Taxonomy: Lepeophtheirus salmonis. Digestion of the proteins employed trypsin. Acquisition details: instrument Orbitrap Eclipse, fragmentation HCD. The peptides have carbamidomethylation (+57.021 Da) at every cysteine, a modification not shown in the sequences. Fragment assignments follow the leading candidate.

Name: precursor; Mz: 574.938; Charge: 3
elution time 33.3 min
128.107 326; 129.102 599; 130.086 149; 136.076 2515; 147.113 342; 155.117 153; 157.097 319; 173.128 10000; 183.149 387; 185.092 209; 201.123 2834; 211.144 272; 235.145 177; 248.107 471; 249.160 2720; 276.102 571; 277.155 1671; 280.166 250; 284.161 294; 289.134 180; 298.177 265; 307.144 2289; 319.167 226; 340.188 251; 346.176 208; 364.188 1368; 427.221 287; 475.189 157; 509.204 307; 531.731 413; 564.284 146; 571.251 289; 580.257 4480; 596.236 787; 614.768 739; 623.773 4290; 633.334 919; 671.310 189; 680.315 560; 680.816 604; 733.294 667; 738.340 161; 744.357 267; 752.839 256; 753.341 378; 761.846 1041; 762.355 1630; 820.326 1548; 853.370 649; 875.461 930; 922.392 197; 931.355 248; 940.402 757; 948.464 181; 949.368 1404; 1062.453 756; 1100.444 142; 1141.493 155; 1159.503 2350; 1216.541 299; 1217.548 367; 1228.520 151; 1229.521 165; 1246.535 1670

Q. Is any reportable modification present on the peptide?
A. Nope.

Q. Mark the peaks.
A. 147.113 = y(1), 307.144 = y(2), 509.204 = y(4), 596.236 = y(5), 733.294 = y(6), 820.326 = y(7), 949.368 = y(8), 475.189 = y(8)^2, 1062.453 = y(9), 531.731 = y(9)^2, 1159.503 = y(10), 580.257 = y(10)^2, 1246.535 = y(11), 623.773 = y(11)^2, 680.315 = y(12)^2, 761.846 = y(13)^2, 201.123 = b(2), 364.188 = b(3), 129.102 = y(1)-H2O, 130.086 = y(1)-NH3, 289.134 = y(2)-H2O, 931.355 = y(8)-H2O, 1141.493 = y(10)-H2O, 571.251 = y(10)-H2O^2, 1228.520 = y(11)-H2O, 1229.521 = y(11)-NH3, 614.768 = y(11)-H2O^2, 671.310 = y(12)-H2O^2, 752.839 = y(13)-H2O^2, 346.176 = b(3)-H2O, 173.128 = a(2), 157.097 = int SP-CO, 183.149 = int PL-CO, 185.092 = int SP, 211.144 = int PL, 249.160 = int YL-CO, 277.155 = int YL, 280.166 = int LSP-H2O, 298.177 = int LSP, 340.188 = int PLE, 427.221 = int SPLE, 136.076 = imm Y, 680.816 = y(12)^2 M+1, 753.341 = y(13)-H2O^2 M+1

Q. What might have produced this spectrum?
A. TVYLSPLESHSSDCK
Estimated confidence: 99%
Other candidates: none in contention

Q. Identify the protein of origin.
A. (salmon louse) hypothetical protein (LSAA_262, A0A817FCE1), residues 3640 to 3654; number of other genes with the same peptide: 1.